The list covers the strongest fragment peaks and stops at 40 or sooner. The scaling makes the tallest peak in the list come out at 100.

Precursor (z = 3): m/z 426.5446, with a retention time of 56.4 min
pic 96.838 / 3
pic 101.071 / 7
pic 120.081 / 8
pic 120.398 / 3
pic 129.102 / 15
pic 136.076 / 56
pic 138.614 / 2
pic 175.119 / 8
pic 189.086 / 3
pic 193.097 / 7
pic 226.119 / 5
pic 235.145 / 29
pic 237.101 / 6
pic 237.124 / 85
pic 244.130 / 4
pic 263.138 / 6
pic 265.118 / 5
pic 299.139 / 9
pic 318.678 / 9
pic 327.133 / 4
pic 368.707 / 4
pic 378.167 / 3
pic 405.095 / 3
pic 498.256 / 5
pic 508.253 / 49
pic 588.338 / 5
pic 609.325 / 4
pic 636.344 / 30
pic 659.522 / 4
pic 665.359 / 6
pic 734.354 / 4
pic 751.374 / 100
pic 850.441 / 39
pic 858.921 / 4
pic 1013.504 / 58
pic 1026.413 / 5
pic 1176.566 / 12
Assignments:
175.119 y(1) +R
226.119 y(3)^2 +FE
508.253 y(4) +G
636.344 y(5) +K
318.678 y(5)^2
751.374 y(6) +D
850.441 y(7) +V
1013.504 y(8) +Y
1176.566 y(9) +Y
265.118 b(2) +TY
734.354 y(6)-17
498.256 y(8)-18^2
237.124 a(2)
235.145 YV-28 internal
244.130 DK internal
263.138 YV internal
299.139 YY-28 internal
327.133 YY internal
378.167 YVD internal
120.081 immonium F
136.076 immonium Y
Putative IDs: {"TYYVDKGFER": "99%"}
PTMs: none | Elemental formula: C59H84N14O18 | Calculated mass: 1276.6088 Da | Intensity explained: 87% | Bond coverage: 8 of 9 | Precursor neutral mass: 1276.612 Da

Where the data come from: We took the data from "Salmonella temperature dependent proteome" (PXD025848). The sample material stems from Salmonella enterica subsp. enterica serovar Typhimurium str. 14028S. Proteins were digested with trypsin. MS used: Q Exactive.